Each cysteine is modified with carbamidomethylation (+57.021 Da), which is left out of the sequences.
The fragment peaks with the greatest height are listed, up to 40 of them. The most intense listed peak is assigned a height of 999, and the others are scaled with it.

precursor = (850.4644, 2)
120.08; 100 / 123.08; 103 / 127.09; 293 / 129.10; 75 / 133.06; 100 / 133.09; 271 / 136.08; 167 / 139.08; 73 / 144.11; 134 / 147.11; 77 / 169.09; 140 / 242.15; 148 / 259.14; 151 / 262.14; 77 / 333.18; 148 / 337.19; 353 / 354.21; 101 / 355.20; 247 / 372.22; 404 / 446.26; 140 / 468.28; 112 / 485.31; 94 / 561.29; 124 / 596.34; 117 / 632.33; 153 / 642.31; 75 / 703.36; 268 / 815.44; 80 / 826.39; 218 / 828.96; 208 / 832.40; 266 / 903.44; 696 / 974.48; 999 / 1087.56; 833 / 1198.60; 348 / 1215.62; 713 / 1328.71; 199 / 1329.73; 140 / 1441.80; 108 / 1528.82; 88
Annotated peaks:
* 129.10 = y1-H2O+
* 144.11 = a1+
* 147.11 = y1+
* 242.15 = int(LQ)
* 259.14 = b2+
* 262.14 = y2+
* 333.18 = y3+
* 354.21 = b3-H2O+
* 355.20 = b3-NH3+
* 372.22 = b3+
* 446.26 = y4+
* 468.28 = b4-NH3+
* 485.31 = b4+
* 561.29 = y5+
* 596.34 = b5-NH3+
* 632.33 = y6+
* 703.36 = y7+
* 832.40 = y8+
* 903.44 = y9+
* 974.48 = y10+
* 1087.56 = y11+
* 1198.60 = y12-NH3+
* 1215.62 = y12+
* 1328.71 = y13+
* 1441.80 = y14+
* 1528.82 = y15+
Match: K[Carbamyl]SLLQLAAEAADLADK (prob. 85%)
Molecular formula: C73H126N20O26
Precursor error: -0.6 ppm
Explained intensity: 75%
Cleavages seen: 15 of 15
Protein: Dihydrolipoyllysine-residue acetyltransferase component of pyruvate dehydrogenase complex (aceF, Q59638)
Protein positions: 434-449
Taxon: Pseudomonas aeruginosa
Measured neutral mass: 1698.914 Da

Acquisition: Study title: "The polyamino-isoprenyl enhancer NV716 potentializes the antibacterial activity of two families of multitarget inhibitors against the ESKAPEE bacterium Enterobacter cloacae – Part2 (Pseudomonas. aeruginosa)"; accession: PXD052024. Biological source: Pseudomonas aeruginosa BWHPSA046. Target proteins of the cyclophostin/cyclipostin analog inhibitor probe CyC32yne were captured from a total lysate of Pseudomonas aeruginosa PAO1 by click-chemistry activity-based protein profiling. Probe-treated lysate was compared with a DMSO control lysate by label-free proteomics. Conditions of this sample: strain: PAO1; material: total cell lysate; extract: streptavidin enrichment of desthiobiotin-clicked proteins. enzyme=trypsin. Spectra from Q Exactive Plus. The software merged each recognised isotope cluster into one peak at charge 1.